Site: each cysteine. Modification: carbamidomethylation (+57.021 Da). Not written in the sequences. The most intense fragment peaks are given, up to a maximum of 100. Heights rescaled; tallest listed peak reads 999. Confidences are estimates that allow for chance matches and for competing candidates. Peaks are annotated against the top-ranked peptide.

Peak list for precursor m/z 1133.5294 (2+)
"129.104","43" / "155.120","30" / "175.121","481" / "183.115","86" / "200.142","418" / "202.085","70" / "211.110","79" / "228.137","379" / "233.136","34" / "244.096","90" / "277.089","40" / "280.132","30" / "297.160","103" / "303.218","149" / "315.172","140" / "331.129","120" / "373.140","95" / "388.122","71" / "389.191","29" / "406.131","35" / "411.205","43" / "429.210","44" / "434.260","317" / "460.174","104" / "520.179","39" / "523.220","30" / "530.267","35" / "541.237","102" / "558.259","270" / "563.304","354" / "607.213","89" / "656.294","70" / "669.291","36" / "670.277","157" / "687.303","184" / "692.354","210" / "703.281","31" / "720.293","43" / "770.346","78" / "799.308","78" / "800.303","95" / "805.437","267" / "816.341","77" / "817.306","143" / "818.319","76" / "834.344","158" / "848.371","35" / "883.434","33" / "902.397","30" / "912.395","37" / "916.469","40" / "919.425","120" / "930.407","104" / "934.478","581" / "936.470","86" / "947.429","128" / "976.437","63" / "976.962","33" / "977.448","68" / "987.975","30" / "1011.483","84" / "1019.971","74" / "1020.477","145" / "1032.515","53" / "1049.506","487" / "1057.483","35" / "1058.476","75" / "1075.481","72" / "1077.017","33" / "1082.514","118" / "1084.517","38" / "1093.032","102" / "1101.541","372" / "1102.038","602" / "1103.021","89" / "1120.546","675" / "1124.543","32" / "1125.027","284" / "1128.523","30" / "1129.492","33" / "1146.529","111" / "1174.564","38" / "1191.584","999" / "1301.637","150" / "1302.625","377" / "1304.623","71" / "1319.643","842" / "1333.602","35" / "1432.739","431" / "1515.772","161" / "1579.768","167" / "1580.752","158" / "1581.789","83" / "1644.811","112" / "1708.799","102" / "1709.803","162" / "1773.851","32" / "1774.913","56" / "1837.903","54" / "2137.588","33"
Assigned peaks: 175.121 y1; 200.142 a2; 202.085 SN internal; 211.110 b2-NH3; 228.137 b2; 244.096 NE internal; 277.089 EM[+15.9949] internal; 297.160 b3-H2O; 303.218 y2; 315.172 b3; 331.129 SNE internal; 373.140 NEE internal; 388.122 EEM[+15.9949]-H2O internal; 389.191 M[+15.9949]IQ internal; 406.131 EEM[+15.9949] internal; 411.205 b4-H2O; 434.260 y3; 460.174 SNEE internal; 520.179 NEEM[+15.9949] internal; 530.267 a5; 541.237 b5-NH3; 558.259 b5; 563.304 y4; 669.291 b6-H2O; 670.277 b6-NH3; 687.303 b6; 692.354 y5; 770.346 b7-CH4SO; 805.437 y6; 834.344 b7; 916.469 y7-H2O; 919.425 y15^2; 930.407 b8-NH3; 934.478 y7; 947.429 b8; 987.975 y17-CH4SO^2; 1011.483 b9-CH4SO; 1019.971 y17^2; 1020.477 y17^2 isotope; 1049.506 y8; 1057.483 b9-H2O; 1075.481 b9; 1101.541 parent-CH4SO^2; 1102.038 parent-CH4SO^2 isotope; 1120.546 y9; 1125.027 parent-NH3^2; 1128.523 b10-H2O; 1129.492 b10-NH3; 1146.529 b10; 1174.564 y10-NH3; 1191.584 y10; 1301.637 y11-H2O; 1302.625 y11-NH3; 1319.643 y11; 1432.739 y12; 1515.772 y13-CH4SO; 1579.768 y13; 1644.811 y14-CH4SO; 1708.799 y14; 1709.803 y14 isotope; 1773.851 y15-CH4SO
Candidate sequences:
1) NLSNEEM[+15.9949]IQAADELEEMKR - high, 99%
Modifications: oxidation on M7; Chemical formula: C91H152N26O37S2; Precursor error: +8.4 ppm; Cleavages seen: 17 of 18; From protein: Transcription elongation factor A protein-like 1 (TCEAL1, Q15170); Organism: Homo sapiens; Precursor neutral mass: 2265.044 Da

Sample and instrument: The biological source of the sample is Homo sapiens. The peptides come from proteins digested with trypsin. Peptide fragmentation: HCD.